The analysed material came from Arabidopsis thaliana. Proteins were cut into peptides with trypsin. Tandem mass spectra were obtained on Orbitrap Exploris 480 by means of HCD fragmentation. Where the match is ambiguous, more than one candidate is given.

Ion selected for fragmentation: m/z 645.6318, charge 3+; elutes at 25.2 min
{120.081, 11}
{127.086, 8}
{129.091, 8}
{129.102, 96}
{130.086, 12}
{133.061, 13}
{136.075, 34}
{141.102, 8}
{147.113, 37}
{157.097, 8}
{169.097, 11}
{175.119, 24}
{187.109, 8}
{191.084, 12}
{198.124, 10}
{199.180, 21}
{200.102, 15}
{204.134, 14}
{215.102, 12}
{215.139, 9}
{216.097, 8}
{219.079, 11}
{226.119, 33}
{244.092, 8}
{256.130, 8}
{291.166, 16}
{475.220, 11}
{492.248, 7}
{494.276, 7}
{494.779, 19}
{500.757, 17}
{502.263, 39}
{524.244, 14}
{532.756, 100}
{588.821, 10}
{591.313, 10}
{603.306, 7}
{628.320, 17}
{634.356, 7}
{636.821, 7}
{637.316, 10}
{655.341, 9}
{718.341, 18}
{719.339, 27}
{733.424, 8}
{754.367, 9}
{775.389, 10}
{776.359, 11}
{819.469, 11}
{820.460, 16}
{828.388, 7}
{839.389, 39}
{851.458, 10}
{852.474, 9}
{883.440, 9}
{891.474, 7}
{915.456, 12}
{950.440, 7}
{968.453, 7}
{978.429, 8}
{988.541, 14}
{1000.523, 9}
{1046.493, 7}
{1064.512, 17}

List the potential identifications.
KFESVYTGGTM[+15.9949]DTPNSGK (prob. 0.99)

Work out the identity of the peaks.
129.102 is y1-H2O, 502.263 is y5, 147.113 is y1, 136.075 is immonium Y, 718.341 is y7, 291.166 is y3, 204.134 is y2, 130.086 is y1-NH3, 120.081 is immonium F, 475.220 is b4-NH3, 591.313 is b5, 754.367 is b6, 216.097 is internal TGG, 187.109 is y2-NH3, 603.306 is y6, 492.248 is b4

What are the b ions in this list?
b4, b5 and b6.

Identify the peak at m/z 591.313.
m/z: 591.313 | Ion: b5 | Description: the first 5 residues (KFESV), charge 1+

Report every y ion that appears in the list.
y1, y2, y3, y5, y6 and y7.

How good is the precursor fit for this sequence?
The calculated value is m/z 645.6315, and the resulting error is +0.4 ppm.